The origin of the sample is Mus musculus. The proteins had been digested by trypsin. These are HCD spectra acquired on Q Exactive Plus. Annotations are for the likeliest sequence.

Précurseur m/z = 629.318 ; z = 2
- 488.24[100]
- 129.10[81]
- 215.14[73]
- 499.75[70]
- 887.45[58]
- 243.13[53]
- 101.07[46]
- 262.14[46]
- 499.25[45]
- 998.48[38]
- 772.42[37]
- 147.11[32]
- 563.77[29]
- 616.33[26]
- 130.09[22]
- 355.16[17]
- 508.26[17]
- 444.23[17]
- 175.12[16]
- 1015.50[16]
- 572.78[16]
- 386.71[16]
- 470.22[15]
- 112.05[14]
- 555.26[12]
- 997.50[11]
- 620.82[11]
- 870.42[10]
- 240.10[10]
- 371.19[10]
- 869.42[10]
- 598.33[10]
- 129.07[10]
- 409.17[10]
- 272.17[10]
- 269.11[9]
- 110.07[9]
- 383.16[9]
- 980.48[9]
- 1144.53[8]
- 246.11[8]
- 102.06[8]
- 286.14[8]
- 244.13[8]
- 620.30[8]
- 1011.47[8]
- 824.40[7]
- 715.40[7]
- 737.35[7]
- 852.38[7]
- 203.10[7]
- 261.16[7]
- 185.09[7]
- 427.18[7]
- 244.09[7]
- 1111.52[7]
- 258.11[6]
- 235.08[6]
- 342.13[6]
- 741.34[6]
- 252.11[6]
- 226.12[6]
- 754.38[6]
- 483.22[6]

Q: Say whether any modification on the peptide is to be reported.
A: No, none to report.

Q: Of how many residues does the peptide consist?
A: The peptide has 11 residues.

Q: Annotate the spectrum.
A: 147.11 y1, 262.14 y2, 488.24 y4, 616.33 y5, 715.40 y6, 772.42 y7, 386.71 y7^2, 887.45 y8, 444.23 y8^2, 1015.50 y9, 508.26 y9^2, 572.78 y10^2, 243.13 b2, 371.19 b3, 1111.52 b10, 129.10 y1-H2O, 130.09 y1-NH3, 244.13 y2-H2O, 470.22 y4-H2O, 870.42 y8-NH3, 997.50 y9-H2O, 998.48 y9-NH3, 499.25 y9-H2O^2, 499.75 y9-NH3^2, 563.77 y10-H2O^2, 215.14 a2, 240.10 EQ-H2O internal, 244.09 QD internal, 258.11 EQ internal, 342.13 PED internal, 101.07 immonium Q, 102.06 immonium E

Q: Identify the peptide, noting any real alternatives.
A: IEQDGVKPEDK
Posterior probability: 0.99
Other candidates: none close

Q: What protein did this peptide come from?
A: Neuromodulin (Gap43, P06837), residues 20 to 30.

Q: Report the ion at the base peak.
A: m/z 488.24 is y4: the last 4 residues (PEDK), charge 1+.